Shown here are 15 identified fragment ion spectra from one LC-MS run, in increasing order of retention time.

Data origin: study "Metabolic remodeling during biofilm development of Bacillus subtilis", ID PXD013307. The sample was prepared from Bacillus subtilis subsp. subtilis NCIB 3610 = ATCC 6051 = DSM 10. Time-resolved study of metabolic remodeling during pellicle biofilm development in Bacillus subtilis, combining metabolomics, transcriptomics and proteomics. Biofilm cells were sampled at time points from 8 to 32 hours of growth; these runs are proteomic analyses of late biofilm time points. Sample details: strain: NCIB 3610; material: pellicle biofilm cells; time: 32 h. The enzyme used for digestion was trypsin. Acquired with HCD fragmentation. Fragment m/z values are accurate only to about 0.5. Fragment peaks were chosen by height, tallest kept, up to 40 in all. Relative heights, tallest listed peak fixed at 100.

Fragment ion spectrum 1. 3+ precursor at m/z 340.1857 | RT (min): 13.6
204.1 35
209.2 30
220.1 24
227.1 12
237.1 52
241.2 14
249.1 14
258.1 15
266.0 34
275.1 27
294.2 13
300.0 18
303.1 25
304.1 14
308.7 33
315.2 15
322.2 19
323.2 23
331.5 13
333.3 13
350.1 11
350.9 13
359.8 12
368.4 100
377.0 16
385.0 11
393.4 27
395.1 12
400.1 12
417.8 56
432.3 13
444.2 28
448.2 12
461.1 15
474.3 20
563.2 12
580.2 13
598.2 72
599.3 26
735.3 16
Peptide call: ALVHHQEGK (prob. 99%)
Marked peaks: 204.1 is y2 | 266.0 is b3-H2O | 368.4 is y6++ | 417.8 is y7++ | 461.1 is y4 | 474.3 is y8++ | 598.2 is y5 | 599.3 is y5 iso1 | 735.3 is y6

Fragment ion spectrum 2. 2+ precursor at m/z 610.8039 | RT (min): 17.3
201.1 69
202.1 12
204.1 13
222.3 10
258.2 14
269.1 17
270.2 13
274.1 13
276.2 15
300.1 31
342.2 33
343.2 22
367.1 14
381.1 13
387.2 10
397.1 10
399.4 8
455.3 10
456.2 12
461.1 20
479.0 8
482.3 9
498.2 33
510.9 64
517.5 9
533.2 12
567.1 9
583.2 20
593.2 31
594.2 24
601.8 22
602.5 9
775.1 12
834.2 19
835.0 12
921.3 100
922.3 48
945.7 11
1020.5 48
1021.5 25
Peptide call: SLVSGDEKEEK (prob. 99%)
Marked peaks: 201.1 is b2 | 258.2 is y2-H2O | 276.2 is y2 | 300.1 is b3 | 387.2 is b4 | 461.1 is y8++ | 510.9 is y9++ | 533.2 is y4 | 601.8 is precursor-H2O++ | 834.2 is y7 | 835.0 is y7 iso1 | 921.3 is y8 | 922.3 is y8 iso1 | 1020.5 is y9 | 1021.5 is y9 iso1

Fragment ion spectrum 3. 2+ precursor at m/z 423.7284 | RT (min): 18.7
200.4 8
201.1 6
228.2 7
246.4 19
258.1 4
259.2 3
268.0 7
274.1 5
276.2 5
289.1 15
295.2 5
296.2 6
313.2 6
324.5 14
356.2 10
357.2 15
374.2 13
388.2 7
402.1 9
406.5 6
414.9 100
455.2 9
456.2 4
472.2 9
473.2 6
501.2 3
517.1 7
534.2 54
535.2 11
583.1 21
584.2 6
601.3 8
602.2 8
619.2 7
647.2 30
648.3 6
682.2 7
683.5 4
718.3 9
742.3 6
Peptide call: QALC(+57.02)QVK (prob. 99%)
Marked peaks: 228.2 is y2-H2O | 246.4 is y2 | 295.2 is b3-H2O | 296.2 is b3-NH3 | 313.2 is b3 | 324.5 is y5++ | 356.2 is y3-H2O | 357.2 is y3-NH3 | 374.2 is y3 | 414.9 is precursor-H2O++ | 455.2 is b4-H2O | 517.1 is y4-NH3 | 534.2 is y4 | 535.2 is y4 iso1 | 583.1 is b5-H2O | 601.3 is b5 | 647.2 is y5 | 648.3 is y5 iso1 | 682.2 is b6-H2O | 718.3 is y6

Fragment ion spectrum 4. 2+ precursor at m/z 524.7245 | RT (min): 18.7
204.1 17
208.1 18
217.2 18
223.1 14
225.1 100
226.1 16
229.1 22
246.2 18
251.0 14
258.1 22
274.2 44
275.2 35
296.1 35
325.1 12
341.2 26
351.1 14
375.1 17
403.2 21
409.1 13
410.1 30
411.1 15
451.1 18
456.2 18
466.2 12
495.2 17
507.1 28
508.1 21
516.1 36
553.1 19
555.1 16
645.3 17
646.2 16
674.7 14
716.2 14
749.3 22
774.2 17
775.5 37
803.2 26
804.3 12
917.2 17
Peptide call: MNSYYDQK (prob. 99%)
Marked peaks: 229.1 is b2-NH3 | 246.2 is b2 | 258.1 is y2-NH3 | 516.1 is precursor-H2O++ | 553.1 is y4 | 716.2 is y5 | 774.2 is b6 | 803.2 is y6 | 804.3 is y6 iso1 | 917.2 is y7

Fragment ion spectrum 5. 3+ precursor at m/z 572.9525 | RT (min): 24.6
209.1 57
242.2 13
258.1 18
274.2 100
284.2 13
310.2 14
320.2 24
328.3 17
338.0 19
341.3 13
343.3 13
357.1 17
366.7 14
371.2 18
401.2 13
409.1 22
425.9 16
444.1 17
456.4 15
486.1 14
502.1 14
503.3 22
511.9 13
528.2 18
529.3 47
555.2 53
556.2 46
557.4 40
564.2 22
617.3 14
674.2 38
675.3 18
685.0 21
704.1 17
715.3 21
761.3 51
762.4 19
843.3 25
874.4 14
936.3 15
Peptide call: ARQFPDQLSGGEQQR (prob. 90%)
Marked peaks: 338.0 is b3-H2O or y6++ | 502.1 is y9++ | 503.3 is b4 | 617.3 is y5 | 674.2 is y6 | 675.3 is y6 iso1 | 715.3 is b6 | 761.3 is y7 | 762.4 is y7 iso1 | 843.3 is b7 | 874.4 is y8

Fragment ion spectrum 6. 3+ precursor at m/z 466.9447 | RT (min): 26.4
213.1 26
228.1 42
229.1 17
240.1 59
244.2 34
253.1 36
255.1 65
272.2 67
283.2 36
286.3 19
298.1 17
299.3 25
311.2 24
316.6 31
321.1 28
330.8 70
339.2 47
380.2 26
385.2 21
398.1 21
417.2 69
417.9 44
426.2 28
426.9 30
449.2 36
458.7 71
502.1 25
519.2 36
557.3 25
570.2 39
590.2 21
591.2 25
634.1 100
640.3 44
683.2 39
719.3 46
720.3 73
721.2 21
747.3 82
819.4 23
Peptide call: RTPAPHVPPVTVK (prob. 90%)
Marked peaks: 228.1 is y2-H2O | 286.3 is b8+++ | 321.1 is y6++ | 330.8 is b6++ | 380.2 is b7++ | 426.2 is b4 | 640.3 is y6

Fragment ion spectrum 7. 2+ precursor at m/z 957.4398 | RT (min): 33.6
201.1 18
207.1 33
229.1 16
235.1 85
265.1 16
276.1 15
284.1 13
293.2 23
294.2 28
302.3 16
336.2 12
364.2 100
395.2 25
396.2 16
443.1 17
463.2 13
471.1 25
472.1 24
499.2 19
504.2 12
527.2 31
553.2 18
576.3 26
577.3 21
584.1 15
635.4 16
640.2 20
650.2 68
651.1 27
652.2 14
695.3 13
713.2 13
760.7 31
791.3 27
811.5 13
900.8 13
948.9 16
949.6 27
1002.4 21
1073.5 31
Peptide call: DAFHIYDRDEQETFK (prob. 99%)
Marked peaks: 276.1 is y2-H2O | 294.2 is y2 | 395.2 is y3 | 443.1 is a4 | 471.1 is b4 | 527.2 is y8++ | 584.1 is b5 or y9++ | 635.4 is y5-NH3 | 760.7 is b12++

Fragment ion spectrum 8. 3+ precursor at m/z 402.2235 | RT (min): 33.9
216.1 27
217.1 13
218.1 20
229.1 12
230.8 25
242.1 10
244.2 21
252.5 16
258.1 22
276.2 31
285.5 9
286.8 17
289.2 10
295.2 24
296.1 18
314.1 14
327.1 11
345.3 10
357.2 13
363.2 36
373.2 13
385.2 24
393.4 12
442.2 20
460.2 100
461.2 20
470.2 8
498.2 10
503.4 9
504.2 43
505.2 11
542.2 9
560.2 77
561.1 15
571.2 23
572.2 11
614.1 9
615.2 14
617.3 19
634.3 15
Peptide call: FKLDLQPSEK (prob. 95%)
Marked peaks: 258.1 is b2-H2O or y2-H2O | 276.2 is y2 or b2 | 363.2 is y3 | 373.2 is b6++ | 442.2 is y4-H2O | 460.2 is y4 | 461.2 is y4 iso1 | 504.2 is b4 | 505.2 is b4 iso1 | 617.3 is b5

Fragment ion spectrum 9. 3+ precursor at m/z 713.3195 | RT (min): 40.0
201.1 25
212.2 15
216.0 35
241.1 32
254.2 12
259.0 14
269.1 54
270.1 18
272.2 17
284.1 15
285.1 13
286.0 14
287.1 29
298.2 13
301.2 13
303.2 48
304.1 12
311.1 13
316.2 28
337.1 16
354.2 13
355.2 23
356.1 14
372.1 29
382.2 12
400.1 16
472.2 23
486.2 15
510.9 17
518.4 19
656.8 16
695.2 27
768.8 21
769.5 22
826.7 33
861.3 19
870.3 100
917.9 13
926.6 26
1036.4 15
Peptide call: AGSALSDISEGDNREEGFFH (prob. 90%)
Marked peaks: 216.0 is b3 | 254.2 is y4++ | 269.1 is b4-H2O | 287.1 is b4 | 303.2 is y2 | 382.2 is b5-H2O | 400.1 is b5 | 518.4 is y8++ | 768.8 is y13++ | 826.7 is y14++ | 870.3 is y15++ | 926.6 is y16++

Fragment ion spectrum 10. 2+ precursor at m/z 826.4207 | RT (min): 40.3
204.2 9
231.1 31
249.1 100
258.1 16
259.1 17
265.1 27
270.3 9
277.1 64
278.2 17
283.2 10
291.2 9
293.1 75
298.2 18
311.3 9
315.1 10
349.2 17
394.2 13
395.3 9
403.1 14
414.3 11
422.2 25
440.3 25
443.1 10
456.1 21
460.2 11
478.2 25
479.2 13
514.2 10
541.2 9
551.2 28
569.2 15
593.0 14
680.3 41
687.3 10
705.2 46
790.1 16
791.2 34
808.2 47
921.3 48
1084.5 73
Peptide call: KWVFADSLPETSSGK (prob. 90%)
Marked peaks: 204.2 is y2 | 291.2 is y3 | 298.2 is b2-NH3 | 315.1 is b2 | 414.3 is b3 | 687.3 is y7-H2O | 705.2 is y7

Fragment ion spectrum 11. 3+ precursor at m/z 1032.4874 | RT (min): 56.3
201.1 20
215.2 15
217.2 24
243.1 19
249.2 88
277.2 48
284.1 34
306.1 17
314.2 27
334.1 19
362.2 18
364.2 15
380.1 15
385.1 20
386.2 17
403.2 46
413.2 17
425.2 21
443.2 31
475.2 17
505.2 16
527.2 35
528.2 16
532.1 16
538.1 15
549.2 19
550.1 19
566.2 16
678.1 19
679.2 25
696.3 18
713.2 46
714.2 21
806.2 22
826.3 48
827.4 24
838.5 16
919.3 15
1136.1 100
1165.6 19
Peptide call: IYSEWFPSSNYEQIEGPEILWNEHK (prob. 90%)
Marked peaks: 249.2 is a2 | 277.2 is b2 | 284.1 is y2 | 364.2 is b3 | 413.2 is y3 | 475.2 is b4-H2O | 527.2 is y4 | 528.2 is y4 iso1 | 549.2 is b9++ | 679.2 is b5 | 696.3 is y5-NH3 or y17+++ | 713.2 is y5 | 714.2 is y5 iso1 | 826.3 is b6 or y6 | 1165.6 is y9

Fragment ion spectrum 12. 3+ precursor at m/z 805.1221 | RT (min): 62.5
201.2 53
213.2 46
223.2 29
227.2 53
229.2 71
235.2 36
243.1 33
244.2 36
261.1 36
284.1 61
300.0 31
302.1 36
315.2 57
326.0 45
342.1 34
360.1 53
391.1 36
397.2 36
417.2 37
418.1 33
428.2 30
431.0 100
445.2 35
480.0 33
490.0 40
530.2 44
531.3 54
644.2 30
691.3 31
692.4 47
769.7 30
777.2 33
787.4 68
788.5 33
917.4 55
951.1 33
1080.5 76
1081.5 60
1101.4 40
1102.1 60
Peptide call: VLSTLLDIFGVEKHEELVMLK (prob. 90%)
Marked peaks: 213.2 is b2 | 300.0 is b3 | 391.1 is y3 | 428.2 is b8++ | 490.0 is y4 | 530.2 is b10++ | 644.2 is b12++ | 777.2 is b14++ | 1101.4 is y19++

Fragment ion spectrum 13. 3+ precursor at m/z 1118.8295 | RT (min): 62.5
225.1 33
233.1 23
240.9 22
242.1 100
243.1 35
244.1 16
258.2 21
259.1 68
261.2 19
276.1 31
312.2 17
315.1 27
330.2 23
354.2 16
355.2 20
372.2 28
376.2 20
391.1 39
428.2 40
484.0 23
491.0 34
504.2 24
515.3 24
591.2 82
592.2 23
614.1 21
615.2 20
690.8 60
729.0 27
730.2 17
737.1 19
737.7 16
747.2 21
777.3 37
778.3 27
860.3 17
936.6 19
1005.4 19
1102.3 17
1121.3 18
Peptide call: LQWSVDDEEEEIEEAATPYDDLWSLDEK (prob. 90%)
Marked peaks: 225.1 is b2-NH3 | 242.1 is b2 | 258.2 is y2-H2O or b4++ | 259.1 is y2-NH3 | 276.1 is y2 | 391.1 is y3 | 428.2 is b3 | 504.2 is y4 | 515.3 is b4 | 591.2 is y5 | 592.2 is y5 iso1 | 614.1 is b5 | 690.8 is y11++ | 777.3 is y6 | 1005.4 is y8 | 1102.3 is b9

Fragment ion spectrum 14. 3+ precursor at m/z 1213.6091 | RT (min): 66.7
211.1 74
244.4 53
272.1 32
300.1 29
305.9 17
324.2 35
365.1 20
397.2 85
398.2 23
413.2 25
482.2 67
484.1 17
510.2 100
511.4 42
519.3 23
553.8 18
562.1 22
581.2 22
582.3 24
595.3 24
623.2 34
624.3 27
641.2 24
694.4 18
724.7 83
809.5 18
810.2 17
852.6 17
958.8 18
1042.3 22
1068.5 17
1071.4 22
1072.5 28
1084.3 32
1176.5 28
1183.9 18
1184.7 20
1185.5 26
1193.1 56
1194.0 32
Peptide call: LPIWIADYVLASYGTGAVMAVPGHDERDFEFAK (prob. 90%)
Marked peaks: 211.1 is b2 | 324.2 is b3 | 365.1 is y3 | 510.2 is b4 | 511.4 is b4 iso1 | 595.3 is a5 | 623.2 is b5 | 641.2 is y5 | 694.4 is b6 | 809.5 is b7 or y14++ | 1071.4 is b9 | 1184.7 is b10

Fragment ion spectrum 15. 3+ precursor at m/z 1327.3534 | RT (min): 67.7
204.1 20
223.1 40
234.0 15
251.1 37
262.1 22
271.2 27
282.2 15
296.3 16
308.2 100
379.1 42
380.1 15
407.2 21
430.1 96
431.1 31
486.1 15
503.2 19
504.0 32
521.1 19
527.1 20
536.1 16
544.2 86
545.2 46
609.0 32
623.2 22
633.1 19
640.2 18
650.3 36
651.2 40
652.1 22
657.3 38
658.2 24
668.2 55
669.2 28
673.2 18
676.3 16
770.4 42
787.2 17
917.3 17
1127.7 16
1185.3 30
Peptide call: SYGVNFPVVLDTDRQVLDAYDVSPLPTTFLINPEGK (prob. 90%)
Marked peaks: 204.1 is y2 | 223.1 is a2 | 251.1 is b2 | 308.2 is b3 | 407.2 is b4 | 430.1 is y4 | 431.1 is y4 iso1 | 503.2 is b5-H2O | 521.1 is b5 | 527.1 is y5-NH3 | 544.2 is y5 | 609.0 is y11++ | 640.2 is y6-NH3 or a6 | 650.3 is b6-H2O | 651.2 is b6-NH3 | 652.1 is b6-NH3 iso1 | 657.3 is y6 | 668.2 is b6 | 669.2 is b6 iso1 | 770.4 is y7 | 917.3 is y8